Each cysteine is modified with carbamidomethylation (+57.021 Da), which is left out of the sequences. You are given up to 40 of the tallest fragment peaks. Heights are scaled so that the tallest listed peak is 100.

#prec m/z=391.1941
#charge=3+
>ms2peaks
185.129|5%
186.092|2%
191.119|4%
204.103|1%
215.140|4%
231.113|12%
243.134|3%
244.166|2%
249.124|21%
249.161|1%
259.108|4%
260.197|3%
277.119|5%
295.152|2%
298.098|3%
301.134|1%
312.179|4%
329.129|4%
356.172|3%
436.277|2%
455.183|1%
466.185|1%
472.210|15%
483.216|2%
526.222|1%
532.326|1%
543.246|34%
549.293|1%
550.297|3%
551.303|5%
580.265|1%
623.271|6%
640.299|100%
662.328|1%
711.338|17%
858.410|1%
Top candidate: ALEFAPACHR
Match confidence: 99%
Formula: C51H78N16O14S; Theoretical neutral mass: 1170.5604 Da; Precursor error: +0.0 ppm; Bond coverage: 7 of 9; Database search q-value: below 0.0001; From protein: DnaJ homolog subfamily C member 7 (DNAJC7, Q99615); Protein positions: 168-177; Organism: Homo sapiens; Order not fixed by the main ion series: A1-L2, H9-R10
Annotation: 640.299 y5 | 543.246 y4 | 249.124 internal-EF-CO | 711.338 y6 | 472.210 y3 | 623.271 y5-NH3 | 185.129 b2 | 277.119 internal-EF | 312.179 y2 | 215.140 internal-LE-CO | 259.108 internal-EF-H2O | 329.129 internal-PAC | 356.172 y6++ | 243.134 internal-LE | 298.098 internal-CH | 295.152 y2-NH3 | 858.410 y7 | 455.183 y3-NH3 | 526.222 y4-NH3 | 466.185 internal-PACH

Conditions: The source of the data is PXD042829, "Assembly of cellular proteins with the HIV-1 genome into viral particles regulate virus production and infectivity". The analysed material came from Homo sapiens. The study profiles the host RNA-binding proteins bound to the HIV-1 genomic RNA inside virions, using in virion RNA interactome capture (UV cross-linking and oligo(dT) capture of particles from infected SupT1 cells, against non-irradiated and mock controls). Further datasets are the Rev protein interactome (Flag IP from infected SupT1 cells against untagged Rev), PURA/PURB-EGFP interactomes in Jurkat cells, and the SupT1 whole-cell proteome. Cleavage enzyme: trypsin. The mass spectrometer was Q Exactive. Peaks come from MaxQuant's processed lists, in which most multiply charged fragments are given as 1+.